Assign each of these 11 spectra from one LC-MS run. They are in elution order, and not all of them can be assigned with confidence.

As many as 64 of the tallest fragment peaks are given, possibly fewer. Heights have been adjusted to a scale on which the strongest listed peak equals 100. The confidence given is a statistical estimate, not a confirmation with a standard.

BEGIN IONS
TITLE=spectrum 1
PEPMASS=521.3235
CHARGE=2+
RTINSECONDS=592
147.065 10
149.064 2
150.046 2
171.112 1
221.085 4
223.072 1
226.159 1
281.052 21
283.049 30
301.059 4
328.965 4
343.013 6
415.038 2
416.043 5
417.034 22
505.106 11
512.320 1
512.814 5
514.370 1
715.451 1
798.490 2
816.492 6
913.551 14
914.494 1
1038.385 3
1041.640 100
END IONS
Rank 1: KPTGGIITVR, fairly high, 90%
What each peak is: y7 at 715.451, y8 at 816.492, y9 at 913.551, b2 at 226.159, y8-18 at 798.490, p-18^2 at 512.320, p-17^2 at 512.814, p at 1041.640

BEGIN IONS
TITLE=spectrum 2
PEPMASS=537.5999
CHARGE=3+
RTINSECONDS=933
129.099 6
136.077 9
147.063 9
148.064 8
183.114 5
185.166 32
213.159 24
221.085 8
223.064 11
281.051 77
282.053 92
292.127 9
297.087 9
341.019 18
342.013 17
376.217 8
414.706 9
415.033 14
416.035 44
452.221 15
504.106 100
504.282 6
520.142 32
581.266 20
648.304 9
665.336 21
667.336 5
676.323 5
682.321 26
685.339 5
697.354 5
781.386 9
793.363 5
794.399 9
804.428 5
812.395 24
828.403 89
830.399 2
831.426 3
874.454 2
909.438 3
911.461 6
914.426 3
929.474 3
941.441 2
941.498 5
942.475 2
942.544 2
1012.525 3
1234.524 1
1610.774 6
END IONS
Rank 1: ELLHSSYVTEYNR, fairly high, 90%
What each peak is: y3 at 452.221, y4 at 581.266, y5 at 682.321, y6 at 781.386, b6 at 667.336, b7 at 830.399, b8 at 929.474, y11-17^2 at 676.323, b7-18 at 812.395, b8-18 at 911.461, b9-18 at 1012.525, p at 1610.774, immonium Y at 136.077

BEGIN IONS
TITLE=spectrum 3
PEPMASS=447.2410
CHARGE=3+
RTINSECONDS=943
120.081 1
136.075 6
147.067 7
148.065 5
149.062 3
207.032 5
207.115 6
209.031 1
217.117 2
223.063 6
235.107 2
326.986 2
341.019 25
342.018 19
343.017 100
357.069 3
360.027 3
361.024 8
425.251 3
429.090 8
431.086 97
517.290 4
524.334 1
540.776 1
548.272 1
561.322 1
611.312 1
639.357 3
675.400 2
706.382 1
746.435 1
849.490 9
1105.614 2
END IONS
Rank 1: YAAGQPIDVHLR, fairly high, 90%
What each peak is: y4 at 524.334, y5 at 639.357, y7 at 849.490, y7^2 at 425.251, y10 at 1105.614, b2 at 235.107, a2 at 207.115, immonium Y at 136.075

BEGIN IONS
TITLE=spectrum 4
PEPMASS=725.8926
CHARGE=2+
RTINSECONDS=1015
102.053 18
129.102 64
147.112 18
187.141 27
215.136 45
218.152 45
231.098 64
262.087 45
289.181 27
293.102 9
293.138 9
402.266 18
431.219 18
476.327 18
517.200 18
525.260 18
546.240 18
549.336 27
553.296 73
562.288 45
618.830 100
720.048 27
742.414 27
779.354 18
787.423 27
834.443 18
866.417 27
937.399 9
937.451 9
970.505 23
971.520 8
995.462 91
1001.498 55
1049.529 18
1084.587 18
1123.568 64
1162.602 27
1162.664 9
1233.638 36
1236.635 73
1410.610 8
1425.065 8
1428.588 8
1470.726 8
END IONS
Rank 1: TIIKESDDFIAAK, high, 99%
What each peak is: y1 at 147.112, y2 at 218.152, y3 at 289.181, y4 at 402.266, y5 at 549.336, y8 at 866.417, y9 at 995.462, y10 at 1123.568, y10^2 at 562.288, y11 at 1236.635, y11^2 at 618.830, b2 at 215.136, b7 at 787.423, b9 at 1049.529, b9^2 at 525.260, b10 at 1162.602, b11 at 1233.638, y1-18 at 129.102, a2 at 187.141, immonium E at 102.053

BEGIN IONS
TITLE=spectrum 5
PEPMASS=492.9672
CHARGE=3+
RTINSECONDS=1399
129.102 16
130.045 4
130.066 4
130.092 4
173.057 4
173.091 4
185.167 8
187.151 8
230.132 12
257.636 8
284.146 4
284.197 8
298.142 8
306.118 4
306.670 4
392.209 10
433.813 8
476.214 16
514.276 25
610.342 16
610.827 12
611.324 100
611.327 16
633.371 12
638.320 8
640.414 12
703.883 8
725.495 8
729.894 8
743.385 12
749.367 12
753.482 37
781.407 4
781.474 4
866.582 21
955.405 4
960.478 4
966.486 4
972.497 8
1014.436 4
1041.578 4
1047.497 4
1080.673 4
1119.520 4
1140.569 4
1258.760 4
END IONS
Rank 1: LVALKDIIPPQNR, fairly high, 90%
What each peak is: y4 at 514.276, y4^2 at 257.636, y5 at 611.327, b3 at 284.197, b6 at 640.414, b7 at 753.482, b8 at 866.582, a2 at 185.167, a7 at 725.495

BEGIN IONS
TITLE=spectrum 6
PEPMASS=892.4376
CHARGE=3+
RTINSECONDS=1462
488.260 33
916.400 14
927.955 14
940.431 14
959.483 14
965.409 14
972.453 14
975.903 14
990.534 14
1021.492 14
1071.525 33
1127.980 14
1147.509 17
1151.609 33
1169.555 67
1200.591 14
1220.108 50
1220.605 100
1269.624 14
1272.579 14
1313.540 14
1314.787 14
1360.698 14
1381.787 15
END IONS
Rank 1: HVTGAIEPTDIRQGEGNFAC(+57.02)FISR, low, 60%; or anything else, low, 40%
What each peak is: y9 at 1071.525, y21^2 at 1169.555, y22^2 at 1220.108, y23^2 at 1269.624, b10 at 1021.492, y22^2+i at 1220.605

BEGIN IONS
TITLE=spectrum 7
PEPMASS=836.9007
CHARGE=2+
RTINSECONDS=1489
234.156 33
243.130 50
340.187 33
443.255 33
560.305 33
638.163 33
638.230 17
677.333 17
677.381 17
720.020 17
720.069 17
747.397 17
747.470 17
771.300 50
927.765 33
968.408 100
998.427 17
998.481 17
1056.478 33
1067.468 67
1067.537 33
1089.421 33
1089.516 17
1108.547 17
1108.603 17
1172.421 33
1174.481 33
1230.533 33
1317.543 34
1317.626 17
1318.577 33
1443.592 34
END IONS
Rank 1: ELISYVC(+57.02)SVEC(+57.02)VSK, fairly high, 90%
What each peak is: y8 at 968.408, y9 at 1067.468, y10 at 1230.533, y11 at 1317.543, b2 at 243.130, b4 at 443.255

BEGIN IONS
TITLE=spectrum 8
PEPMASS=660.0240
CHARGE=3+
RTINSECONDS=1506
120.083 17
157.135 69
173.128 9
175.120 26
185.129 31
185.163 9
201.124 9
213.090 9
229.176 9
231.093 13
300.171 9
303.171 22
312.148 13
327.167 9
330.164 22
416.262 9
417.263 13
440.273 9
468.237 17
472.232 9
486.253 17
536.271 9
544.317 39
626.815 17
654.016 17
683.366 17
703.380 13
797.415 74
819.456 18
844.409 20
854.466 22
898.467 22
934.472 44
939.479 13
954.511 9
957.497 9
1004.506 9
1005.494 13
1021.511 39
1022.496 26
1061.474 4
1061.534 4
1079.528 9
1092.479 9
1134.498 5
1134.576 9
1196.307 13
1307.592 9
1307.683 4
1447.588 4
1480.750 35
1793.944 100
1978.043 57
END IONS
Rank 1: ALSIIDLYEKEGISRDR, fairly high, 90%
What each peak is: y1 at 175.120, y6 at 703.380, y10^2 at 626.815, y11^2 at 683.366, y12 at 1480.750, y13^2 at 797.415, y15 at 1793.944, b2 at 185.129, y9-18^2 at 536.271, a2 at 157.135, p-18^3 at 654.016

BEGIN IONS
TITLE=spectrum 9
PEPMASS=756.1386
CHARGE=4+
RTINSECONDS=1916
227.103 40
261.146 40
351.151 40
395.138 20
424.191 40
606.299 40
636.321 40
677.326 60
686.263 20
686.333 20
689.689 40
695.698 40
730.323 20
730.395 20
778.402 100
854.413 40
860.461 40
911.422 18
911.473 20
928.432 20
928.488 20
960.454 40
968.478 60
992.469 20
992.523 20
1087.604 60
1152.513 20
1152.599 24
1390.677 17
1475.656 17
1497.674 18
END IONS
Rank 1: SHQANELFEKYNFVNLPIVTAATADTK, low, 60%; or anything else, low, 40%
What each peak is: y6 at 606.299, y8 at 778.402, y11 at 1087.604, b4 at 424.191, b14^2 at 854.413, b15^2 at 911.422

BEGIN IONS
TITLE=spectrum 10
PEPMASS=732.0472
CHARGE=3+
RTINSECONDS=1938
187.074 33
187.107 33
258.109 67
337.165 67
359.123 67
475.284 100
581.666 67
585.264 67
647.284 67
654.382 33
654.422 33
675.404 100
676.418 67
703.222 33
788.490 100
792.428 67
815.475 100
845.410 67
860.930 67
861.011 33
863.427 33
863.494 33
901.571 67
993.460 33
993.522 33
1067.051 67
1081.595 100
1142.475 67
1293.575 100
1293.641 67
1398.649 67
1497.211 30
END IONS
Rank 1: NKESSFIENDEILSLLNTK, low, 60%; or anything else, low, 40%
What each peak is: y4 at 475.284, y6 at 675.404, y7 at 788.490, y8 at 901.571, b11 at 1293.575, b11^2 at 647.284, END internal at 359.123

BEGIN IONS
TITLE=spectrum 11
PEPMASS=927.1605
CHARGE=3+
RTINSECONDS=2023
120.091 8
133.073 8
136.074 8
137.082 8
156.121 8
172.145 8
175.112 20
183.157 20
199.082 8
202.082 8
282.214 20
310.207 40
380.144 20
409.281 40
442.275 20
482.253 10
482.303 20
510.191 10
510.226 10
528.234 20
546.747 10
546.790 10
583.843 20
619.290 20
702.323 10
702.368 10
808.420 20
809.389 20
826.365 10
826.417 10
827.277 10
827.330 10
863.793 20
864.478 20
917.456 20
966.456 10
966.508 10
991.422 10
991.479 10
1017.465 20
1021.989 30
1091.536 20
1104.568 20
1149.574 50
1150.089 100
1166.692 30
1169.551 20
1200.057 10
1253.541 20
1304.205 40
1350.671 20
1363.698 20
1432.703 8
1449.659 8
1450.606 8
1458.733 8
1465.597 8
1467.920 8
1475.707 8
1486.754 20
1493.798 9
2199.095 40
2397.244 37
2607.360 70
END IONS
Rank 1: TAPLVVGVIDAEKHDLQEGVYELQR, low, 60%; or anything else, low, 40%
What each peak is: y12 at 1486.754, y19 at 2199.095, y20^2 at 1149.574, y21 at 2397.244, y23 at 2607.360, y23^2 at 1304.205, b5 at 482.303, y19-17^2 at 1091.536, PLVV internal at 409.281, immonium Y at 136.074

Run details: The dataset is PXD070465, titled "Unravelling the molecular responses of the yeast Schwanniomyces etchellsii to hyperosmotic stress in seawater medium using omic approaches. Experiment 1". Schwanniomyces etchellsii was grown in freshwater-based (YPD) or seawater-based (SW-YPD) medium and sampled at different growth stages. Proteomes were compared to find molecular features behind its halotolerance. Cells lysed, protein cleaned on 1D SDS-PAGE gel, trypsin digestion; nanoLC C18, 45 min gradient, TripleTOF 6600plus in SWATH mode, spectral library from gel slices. Sample details: organism: Schwanniomyces etchellsii; strain: CECT 11406; material: yeast cells. The peptides result from digestion with trypsin. The spectra were recorded on TripleTOF 6600+.